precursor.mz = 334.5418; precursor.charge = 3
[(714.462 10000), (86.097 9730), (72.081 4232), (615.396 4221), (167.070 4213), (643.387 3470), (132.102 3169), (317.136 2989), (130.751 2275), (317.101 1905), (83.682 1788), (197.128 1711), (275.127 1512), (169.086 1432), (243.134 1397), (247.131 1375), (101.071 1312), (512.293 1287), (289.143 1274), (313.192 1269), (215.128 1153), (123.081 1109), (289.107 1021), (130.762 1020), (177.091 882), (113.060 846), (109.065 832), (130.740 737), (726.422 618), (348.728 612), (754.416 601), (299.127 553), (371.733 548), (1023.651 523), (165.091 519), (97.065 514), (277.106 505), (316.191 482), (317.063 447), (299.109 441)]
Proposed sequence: GRSKTIVQL, 98%
Elemental formula: C43H80N14O13
Calculated mass: 1000.6029 Da
Precursor error: +0.6 ppm
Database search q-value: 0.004
Species: Homo sapiens
Order not fixed by the main ion series: G1-K4, T5-I6
Fragment assignments: 72.081 immonium V | 86.097 immonium L/I | 101.071 immonium Q | 132.102 y1 | 215.128 b4++ | 243.134 y2-NH3 | 313.192 b6-H2O++ | 371.733 b7++ | 512.293 b5-H2O | 615.396 a6 | 643.387 b6

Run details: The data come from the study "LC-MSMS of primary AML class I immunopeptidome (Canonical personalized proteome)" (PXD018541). Taxon: Homo sapiens. Recorded for this sample: material: leukemic blasts; clinical group: acute myeloid leukemia; extract: MHC class I peptides. These are peptides measured without any protease digest. Measurements were performed with Q Exactive HF as the instrument.